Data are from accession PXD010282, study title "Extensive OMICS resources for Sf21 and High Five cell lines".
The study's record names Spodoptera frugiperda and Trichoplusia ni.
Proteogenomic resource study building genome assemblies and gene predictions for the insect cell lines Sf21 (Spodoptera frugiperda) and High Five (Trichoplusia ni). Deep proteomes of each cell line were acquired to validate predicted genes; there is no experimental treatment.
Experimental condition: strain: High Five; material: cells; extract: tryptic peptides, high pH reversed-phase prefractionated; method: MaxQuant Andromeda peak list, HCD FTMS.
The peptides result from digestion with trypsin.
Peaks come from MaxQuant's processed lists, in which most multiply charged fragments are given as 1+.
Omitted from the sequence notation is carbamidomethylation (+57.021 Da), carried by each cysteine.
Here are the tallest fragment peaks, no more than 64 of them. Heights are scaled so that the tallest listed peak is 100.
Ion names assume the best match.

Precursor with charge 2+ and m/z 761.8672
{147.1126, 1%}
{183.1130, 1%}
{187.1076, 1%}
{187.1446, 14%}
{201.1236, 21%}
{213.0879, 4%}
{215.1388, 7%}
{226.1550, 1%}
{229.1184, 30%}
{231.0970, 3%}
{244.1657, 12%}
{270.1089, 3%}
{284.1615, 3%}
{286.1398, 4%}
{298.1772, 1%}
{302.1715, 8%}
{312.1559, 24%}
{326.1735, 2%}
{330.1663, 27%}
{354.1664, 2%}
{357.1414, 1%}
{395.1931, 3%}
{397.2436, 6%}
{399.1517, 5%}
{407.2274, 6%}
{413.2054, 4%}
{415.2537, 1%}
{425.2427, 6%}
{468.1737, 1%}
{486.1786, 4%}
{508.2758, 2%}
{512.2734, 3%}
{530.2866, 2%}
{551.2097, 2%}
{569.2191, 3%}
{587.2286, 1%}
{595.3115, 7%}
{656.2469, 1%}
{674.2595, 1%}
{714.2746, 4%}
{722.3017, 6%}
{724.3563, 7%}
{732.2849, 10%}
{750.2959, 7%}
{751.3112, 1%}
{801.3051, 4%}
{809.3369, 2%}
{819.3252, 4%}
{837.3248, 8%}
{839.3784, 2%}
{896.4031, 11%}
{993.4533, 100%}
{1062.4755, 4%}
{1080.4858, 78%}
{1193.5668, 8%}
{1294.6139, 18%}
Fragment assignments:
* 147.1126 = y1
* 187.1446 = int TI-CO
* 201.1236 = a2
* 213.0879 = int ET-H2O
* 215.1388 = int TI
* 226.1550 = y2-H2O
* 229.1184 = b2
* 231.0970 = int ET
* 244.1657 = y2
* 270.1089 = int PGD
* 298.1772 = int ISP
* 302.1715 = a3
* 312.1559 = b3-H2O
* 330.1663 = b3
* 357.1414 = int SPGD
* 399.1517 = int PGDE
* 407.2274 = y3
* 425.2427 = b4-H2O
* 508.2758 = y4
* 512.2734 = b5-H2O
* 530.2866 = b5
* 587.2286 = int PGDEST
* 595.3115 = y5
* 724.3563 = y6
* 839.3784 = y7
* 896.4031 = y8
* 993.4533 = y9
* 1062.4755 = y10-H2O
* 1080.4858 = y10
* 1193.5668 = y11
* 1294.6139 = y12
Best hit: VETISPGDESTYPK
Conf.: 0.99
PTMs: none; Calculated mass: 1521.7199 Da; Precursor error: -0.0 ppm; Intensity explained: 83%; Bond coverage: 12 of 13; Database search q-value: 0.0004; Neutral mass: 1521.720 Da; Order not shown by the fragments: V1-E2